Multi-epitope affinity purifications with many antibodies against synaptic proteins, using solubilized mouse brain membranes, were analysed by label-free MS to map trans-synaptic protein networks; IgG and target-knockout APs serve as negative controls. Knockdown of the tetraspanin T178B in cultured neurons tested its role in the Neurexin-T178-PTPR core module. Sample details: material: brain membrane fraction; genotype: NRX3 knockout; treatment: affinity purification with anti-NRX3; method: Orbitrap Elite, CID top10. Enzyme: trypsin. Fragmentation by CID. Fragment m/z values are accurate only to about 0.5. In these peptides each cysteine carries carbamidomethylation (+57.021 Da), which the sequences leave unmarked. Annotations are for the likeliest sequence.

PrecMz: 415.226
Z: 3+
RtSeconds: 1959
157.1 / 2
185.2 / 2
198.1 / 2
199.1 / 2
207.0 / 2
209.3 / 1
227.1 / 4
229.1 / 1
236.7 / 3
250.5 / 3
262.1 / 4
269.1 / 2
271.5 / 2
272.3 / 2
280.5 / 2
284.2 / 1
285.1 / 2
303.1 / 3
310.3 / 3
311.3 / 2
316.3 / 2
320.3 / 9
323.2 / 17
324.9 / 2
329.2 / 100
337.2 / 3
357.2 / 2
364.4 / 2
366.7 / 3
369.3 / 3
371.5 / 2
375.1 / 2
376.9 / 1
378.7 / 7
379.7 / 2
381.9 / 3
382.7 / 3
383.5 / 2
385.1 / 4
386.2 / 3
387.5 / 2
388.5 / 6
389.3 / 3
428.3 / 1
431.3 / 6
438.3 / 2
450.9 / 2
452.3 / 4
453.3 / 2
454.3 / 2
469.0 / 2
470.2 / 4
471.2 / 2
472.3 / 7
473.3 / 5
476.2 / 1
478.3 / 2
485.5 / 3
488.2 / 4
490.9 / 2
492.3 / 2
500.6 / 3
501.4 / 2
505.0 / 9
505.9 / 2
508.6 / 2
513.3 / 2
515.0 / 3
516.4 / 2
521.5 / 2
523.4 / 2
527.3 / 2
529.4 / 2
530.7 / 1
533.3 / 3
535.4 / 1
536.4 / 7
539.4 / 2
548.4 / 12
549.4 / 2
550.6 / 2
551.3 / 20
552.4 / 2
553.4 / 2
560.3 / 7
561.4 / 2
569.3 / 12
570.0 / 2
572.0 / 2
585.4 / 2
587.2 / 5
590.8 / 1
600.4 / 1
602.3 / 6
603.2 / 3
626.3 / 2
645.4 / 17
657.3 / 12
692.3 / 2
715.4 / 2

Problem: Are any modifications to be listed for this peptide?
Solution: None.

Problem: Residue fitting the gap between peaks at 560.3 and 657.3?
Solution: The interval measures 97.0 and matches proline (P), residue mass 97.1.

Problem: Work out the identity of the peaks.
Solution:
ion	m/z
y2	303.1
y5-H2O^2	320.3
y5^2	329.2
y3	431.3
b5	488.2
y4	560.3
y4 13C	561.4
b6-H2O	569.3
y5	657.3

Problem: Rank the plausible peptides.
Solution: ATTLTVPEQQR (almost certain)

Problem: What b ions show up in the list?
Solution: b5.

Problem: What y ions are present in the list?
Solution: y2, y3, y4 and y5.

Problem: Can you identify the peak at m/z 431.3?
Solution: m/z 431.3 represents y3, namely the last 3 residues (QQR), charge 1+.